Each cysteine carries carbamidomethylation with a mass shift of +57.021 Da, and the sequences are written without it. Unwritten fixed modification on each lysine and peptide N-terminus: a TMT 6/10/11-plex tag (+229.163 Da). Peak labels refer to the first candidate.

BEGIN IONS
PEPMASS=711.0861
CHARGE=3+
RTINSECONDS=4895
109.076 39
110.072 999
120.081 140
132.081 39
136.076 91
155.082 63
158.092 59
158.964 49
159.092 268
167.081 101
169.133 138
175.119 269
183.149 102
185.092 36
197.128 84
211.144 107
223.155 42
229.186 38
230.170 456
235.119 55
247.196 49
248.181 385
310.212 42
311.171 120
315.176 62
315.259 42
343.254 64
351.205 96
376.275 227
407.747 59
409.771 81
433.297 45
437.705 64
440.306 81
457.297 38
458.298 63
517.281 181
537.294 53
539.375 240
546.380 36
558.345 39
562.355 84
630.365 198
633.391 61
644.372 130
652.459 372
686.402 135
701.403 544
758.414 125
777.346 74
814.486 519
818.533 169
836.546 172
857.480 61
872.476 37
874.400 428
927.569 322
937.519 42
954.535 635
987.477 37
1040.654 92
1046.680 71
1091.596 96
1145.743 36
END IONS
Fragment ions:
| m/z | ion |
|---|---|
| 110.072 | H immonium |
| 158.092 | y(1)-NH3+ |
| 169.133 | int. PV-CO |
| 175.119 | y(1)+ |
| 197.128 | int. PV |
| 230.170 | whole tag |
| 235.119 | int. HP |
| 311.171 | int. PVN |
| 517.281 | b(3)+ |
| 537.294 | y(10)-H2O++ |
| 630.365 | b(4)+ |
| 644.372 | y(6)+ |
| 701.403 | b(5)+ |
| 758.414 | y(7)+ |
| 814.486 | b(6)+ |
| 857.480 | y(8)+ |
| 927.569 | b(7)+ |
| 954.535 | y(9)+ |
| 1040.654 | b(8)+ |
| 1091.596 | y(10)+ |
Candidates:
1. SAELALLLHPVNPTSALR - 0.99
PTMs: only the fixed ones
Chemical formula: C93[13C]4H164N25[15N]O27
Calculated mass: 2130.2364 Da
Precursor error: +0.0 ppm
Intensity explained: 53%
Backbone bonds with an ion: 11 of 17
Protein match: Bridge-like lipid transfer protein family member 3B (Bltp3b, A2RSJ4)
Position in protein: 865-882
Organism: Mus musculus
Measured neutral mass: 2130.236 Da

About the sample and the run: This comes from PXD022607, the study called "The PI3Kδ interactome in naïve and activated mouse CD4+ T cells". The biological material was derived from Mus musculus. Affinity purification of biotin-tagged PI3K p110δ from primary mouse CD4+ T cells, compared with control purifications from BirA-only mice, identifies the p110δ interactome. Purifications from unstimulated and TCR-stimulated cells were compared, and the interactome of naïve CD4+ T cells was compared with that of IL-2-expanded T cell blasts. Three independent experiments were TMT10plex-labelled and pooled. Sample conditions: material: CD4+ T cell blasts; extract: streptavidin affinity purification; mixed: p110δ-AviTag vs control pull-down, unstimulated vs TCR-stimulated. Cleaved with trypsin. The measurements used Q Exactive Plus as the mass spectrometer and HCD for fragmentation.